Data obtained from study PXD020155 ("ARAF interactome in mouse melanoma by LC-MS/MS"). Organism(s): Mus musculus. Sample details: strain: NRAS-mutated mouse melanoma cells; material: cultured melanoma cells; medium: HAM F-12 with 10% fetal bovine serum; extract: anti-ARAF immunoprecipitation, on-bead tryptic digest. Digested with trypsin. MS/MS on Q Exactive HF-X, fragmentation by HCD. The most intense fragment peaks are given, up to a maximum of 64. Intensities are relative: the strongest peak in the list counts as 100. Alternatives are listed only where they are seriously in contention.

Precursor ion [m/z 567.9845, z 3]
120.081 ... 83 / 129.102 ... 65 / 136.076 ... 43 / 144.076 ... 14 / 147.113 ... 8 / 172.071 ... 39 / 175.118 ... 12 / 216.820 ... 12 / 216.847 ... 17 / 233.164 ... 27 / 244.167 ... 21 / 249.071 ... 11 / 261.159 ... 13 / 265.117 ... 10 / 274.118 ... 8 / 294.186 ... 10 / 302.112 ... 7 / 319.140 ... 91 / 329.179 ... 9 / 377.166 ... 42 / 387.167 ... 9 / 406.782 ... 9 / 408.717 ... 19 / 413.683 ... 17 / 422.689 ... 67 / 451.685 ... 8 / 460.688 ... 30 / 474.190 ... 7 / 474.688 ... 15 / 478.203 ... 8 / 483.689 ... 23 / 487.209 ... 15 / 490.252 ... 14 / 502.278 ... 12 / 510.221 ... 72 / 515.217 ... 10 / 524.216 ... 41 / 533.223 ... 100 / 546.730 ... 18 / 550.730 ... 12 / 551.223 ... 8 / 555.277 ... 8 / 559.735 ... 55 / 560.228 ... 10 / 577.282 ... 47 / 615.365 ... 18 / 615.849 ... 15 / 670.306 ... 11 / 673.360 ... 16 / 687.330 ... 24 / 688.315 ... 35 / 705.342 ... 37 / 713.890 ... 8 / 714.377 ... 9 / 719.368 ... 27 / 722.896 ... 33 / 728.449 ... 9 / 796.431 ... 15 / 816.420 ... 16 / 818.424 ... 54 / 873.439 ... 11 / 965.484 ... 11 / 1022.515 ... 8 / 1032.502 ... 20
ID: VRM[Oxidation]VIITGPPEAQFK
Confidence: fairly high
PTMs: oxidation on M3; Mass error: +1.9 ppm; Share of listed intensity explained: 18%; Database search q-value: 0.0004; Residues whose order the peaks leave open: V1-V4, P10-Q13
Marked peaks:
120.081 ... 83 (b2-NH3++) / 129.102 ... 65 (y1-H2O) / 136.076 ... 43 (n/a) / 144.076 ... 14 (n/a) / 147.113 ... 8 (y1) / 172.071 ... 39 (n/a) / 175.118 ... 12 (n/a) / 216.820 ... 12 (n/a) / 216.847 ... 17 (n/a) / 233.164 ... 27 (n/a) / 244.167 ... 21 (n/a) / 249.071 ... 11 (n/a) / 261.159 ... 13 (n/a) / 265.117 ... 10 (n/a) / 274.118 ... 8 (n/a) / 294.186 ... 10 (y2) / 302.112 ... 7 (n/a) / 319.140 ... 91 (n/a) / 329.179 ... 9 (n/a) / 377.166 ... 42 (n/a) / 387.167 ... 9 (n/a) / 406.782 ... 9 (n/a) / 408.717 ... 19 (y7++) / 413.683 ... 17 (n/a) / 422.689 ... 67 (n/a) / 451.685 ... 8 (n/a) / 460.688 ... 30 (n/a) / 474.190 ... 7 (n/a) / 474.688 ... 15 (n/a) / 478.203 ... 8 (n/a) / 483.689 ... 23 (n/a) / 487.209 ... 15 (n/a) / 490.252 ... 14 (n/a) / 502.278 ... 12 (b4) / 510.221 ... 72 (n/a) / 515.217 ... 10 (n/a) / 524.216 ... 41 (n/a) / 533.223 ... 100 (n/a) / 546.730 ... 18 (n/a) / 550.730 ... 12 (n/a) / 551.223 ... 8 (n/a) / 555.277 ... 8 (n/a) / 559.735 ... 55 (n/a) / 560.228 ... 10 (n/a) / 577.282 ... 47 (n/a) / 615.365 ... 18 (b5) / 615.849 ... 15 (n/a) / 670.306 ... 11 (n/a) / 673.360 ... 16 (n/a) / 687.330 ... 24 (n/a) / 688.315 ... 35 (n/a) / 705.342 ... 37 (n/a) / 713.890 ... 8 (n/a) / 714.377 ... 9 (n/a) / 719.368 ... 27 (y6) / 722.896 ... 33 (n/a) / 728.449 ... 9 (b6) / 796.431 ... 15 (n/a) / 816.420 ... 16 (y7) / 818.424 ... 54 (n/a) / 873.439 ... 11 (y8) / 965.484 ... 11 (n/a) / 1022.515 ... 8 (n/a) / 1032.502 ... 20 (n/a)